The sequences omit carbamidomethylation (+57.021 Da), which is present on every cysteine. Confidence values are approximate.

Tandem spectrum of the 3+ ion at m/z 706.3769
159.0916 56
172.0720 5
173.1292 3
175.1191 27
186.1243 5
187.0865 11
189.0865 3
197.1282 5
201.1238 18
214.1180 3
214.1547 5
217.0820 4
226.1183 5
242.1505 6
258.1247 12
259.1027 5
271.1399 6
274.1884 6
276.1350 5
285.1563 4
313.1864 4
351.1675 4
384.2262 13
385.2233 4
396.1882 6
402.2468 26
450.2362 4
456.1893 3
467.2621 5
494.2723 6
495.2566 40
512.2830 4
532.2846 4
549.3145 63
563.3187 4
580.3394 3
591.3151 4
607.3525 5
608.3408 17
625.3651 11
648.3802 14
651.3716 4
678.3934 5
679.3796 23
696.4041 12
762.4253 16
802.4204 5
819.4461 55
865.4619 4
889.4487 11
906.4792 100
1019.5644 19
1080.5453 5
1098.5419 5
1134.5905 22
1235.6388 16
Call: QLGNVIAWTDISGNVFGAVR (confidence 0.99)
Share of listed intensity explained: 92%
Backbone bonds with an ion: 15 of 19
Measured neutral mass: 2116.109 Da
Stretches of unproven order: Q1-L2, G3-V5, G17-A18
Matched peaks: 159.0916 is imm. W | 172.0720 is internal GN | 173.1292 is internal IS-28 | 175.1191 is y1 | 186.1243 is internal NV-28 | 189.0865 is internal TD-28 | 201.1238 is internal IS | 214.1180 is internal NV | 214.1547 is a2 | 217.0820 is internal TD | 242.1505 is b2 | 258.1247 is internal AW | 259.1027 is internal SGN | 271.1399 is internal GNV | 274.1884 is y2 | 276.1350 is internal FGA | 285.1563 is internal LGN | 384.2262 is internal LGNV | 385.2233 is y4-17 | 396.1882 is b4-17 | 402.2468 is y4 | 494.2723 is b5-18 | 495.2566 is b5-17 | 512.2830 is b5 | 532.2846 is y5-17 | 549.3145 is y5 | 607.3525 is b6-18 | 608.3408 is b6-17 | 625.3651 is b6 | 648.3802 is y6 | 678.3934 is b7-18 | 679.3796 is b7-17 | 696.4041 is b7 | 762.4253 is y7 | 802.4204 is y8-17 | 819.4461 is y8 | 865.4619 is b8-17 | 889.4487 is y9-17 | 906.4792 is y9 | 1019.5644 is y10 | 1080.5453 is b10-18 | 1134.5905 is y11 | 1235.6388 is y12

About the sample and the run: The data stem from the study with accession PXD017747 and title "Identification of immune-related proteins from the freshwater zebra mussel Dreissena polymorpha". The biological material was derived from Dreissena polymorpha. The study looks for immune proteins of the zebra mussel Dreissena polymorpha by exposing pooled hemolymph ex vivo for 4 h to the protozoan Cryptosporidium parvum or to RNA poly I:C (a virus mimic), against unexposed controls. Hemocytes and plasma were analysed separately by label-free shotgun proteomics, with five replicates per condition and compartment. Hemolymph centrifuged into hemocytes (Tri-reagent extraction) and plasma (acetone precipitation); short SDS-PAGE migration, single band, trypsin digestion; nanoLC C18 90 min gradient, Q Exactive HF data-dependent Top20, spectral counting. Proteolysis was carried out with trypsin. Instrument: Q Exactive HF.